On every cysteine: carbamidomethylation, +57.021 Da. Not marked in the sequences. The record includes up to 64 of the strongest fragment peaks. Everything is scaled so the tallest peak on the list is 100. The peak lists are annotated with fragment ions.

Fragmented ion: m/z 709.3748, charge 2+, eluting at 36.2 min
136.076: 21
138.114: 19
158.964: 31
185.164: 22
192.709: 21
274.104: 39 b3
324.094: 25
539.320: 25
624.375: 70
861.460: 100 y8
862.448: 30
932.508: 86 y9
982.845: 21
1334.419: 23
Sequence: SGELVAPQGSIGFR
Probability: 0.60
Other contenders: something else, probability 0.40

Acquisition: Proteolytic enzyme: trypsin. Precursors were fragmented using HCD; instrument: LTQ Orbitrap Elite.